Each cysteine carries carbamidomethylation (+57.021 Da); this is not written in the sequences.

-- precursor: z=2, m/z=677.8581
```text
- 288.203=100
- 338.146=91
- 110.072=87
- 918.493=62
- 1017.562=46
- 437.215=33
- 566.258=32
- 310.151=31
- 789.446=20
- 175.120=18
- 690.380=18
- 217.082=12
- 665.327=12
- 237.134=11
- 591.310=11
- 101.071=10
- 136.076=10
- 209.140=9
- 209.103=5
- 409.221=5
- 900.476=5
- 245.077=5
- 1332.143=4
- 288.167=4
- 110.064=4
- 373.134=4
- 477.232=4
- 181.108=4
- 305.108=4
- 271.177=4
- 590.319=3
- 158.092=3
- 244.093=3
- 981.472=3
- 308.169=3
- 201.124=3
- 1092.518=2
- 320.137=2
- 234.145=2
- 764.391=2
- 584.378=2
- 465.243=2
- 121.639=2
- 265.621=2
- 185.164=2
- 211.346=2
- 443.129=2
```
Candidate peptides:
1. (ac)-SAHVEVVSTDLR: 0.90
Modified residues: acetylation on the N-terminus | Formula: C57H95N17O21 | Calculated mass: 1353.6888 Da | Matched intensity: 89% | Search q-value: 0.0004 | Protein: TUG ubiquitin-like domain-containing protein (SMACR_04581, A0A8S9A758) | Location: 2-13 | Taxon: Sordaria macrospora | Measured neutral mass: 1353.702 Da | Residues whose order the peaks leave open: S1-H3, S8-D10
Fragment ions: y1 = 175.12, y2 = 288.20, y5 = 591.31, y6 = 690.38, y7 = 789.45, y8 = 918.49, y9 = 1017.56, b3 = 338.15, b4 = 437.22, b5 = 566.26, b6 = 665.33, b7 = 764.39, y1-17 = 158.09, y2-17 = 271.18, y8-18 = 900.48, b3-18 = 320.14, a3 = 310.15, a4 = 409.22, internal AH-28 = 181.11, internal AH = 209.10, internal HV-28 = 209.14, internal TD = 217.08, internal HV = 237.13, internal HVEV = 465.24, imm. H = 110.07

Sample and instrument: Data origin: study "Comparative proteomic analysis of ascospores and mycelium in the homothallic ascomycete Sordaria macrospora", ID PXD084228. The specimen is from Sordaria macrospora. The study compares the proteomes of wild-type Sordaria macrospora sexual spores (ascospores) and vegetative mycelium to understand spore stress resistance. Three biological replicates per stage were analysed by label-free quantitative LC-MS after gel fractionation of each sample. Recorded for this sample: genotype: wild type; medium: SWG medium. Proteins were proteolysed with trypsin. Instrument: Q Exactive HF, HCD.